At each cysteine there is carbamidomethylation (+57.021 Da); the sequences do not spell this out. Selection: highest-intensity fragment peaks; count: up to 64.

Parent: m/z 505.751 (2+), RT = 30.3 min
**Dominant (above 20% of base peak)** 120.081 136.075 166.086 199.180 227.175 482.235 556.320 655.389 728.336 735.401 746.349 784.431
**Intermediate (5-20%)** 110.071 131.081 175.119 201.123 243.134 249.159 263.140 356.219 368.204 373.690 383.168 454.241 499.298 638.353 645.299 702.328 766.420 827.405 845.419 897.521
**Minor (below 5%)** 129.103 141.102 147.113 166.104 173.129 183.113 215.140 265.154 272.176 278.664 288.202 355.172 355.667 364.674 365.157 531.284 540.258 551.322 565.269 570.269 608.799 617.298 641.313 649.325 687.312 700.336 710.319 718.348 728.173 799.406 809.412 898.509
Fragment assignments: y1 +F at 166.09 | y2 +V at 265.15 | b4 at 383.17 | b5 +V at 482.24 | b6 +Y at 645.30 | b7 +T at 746.35 | b8 +V at 845.42 | b4-H2O at 365.16 | b7-H2O at 728.34 | b7-H2O^2 at 364.67 | b8-H2O at 827.41 | a2 at 131.08 | a4 at 355.17 | a5 at 454.24 | a7 at 718.35 | internal TV-CO at 173.13 | internal TV-H2O at 183.11 | internal TV at 201.12 | internal VY at 263.14 | H immonium at 110.07 | F immonium at 120.08 | Y immonium at 136.08
Likeliest peptide: SASHVYTVF (99%)
Explained intensity: 46%; Bond coverage: 5 of 8; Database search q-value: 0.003; Observed mass: 1009.487 Da; Termini: one end was not made by the enzyme

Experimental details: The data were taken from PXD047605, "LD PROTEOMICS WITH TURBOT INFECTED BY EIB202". Sample from Scophthalmus maximus. Recorded for this sample: material: liver lipid droplets; time: 48 hours post-injection; treatment: PBS injection (control). Cleavage enzyme: trypsin. Spectra were acquired by HCD fragmentation; the instrument was Q Exactive HF.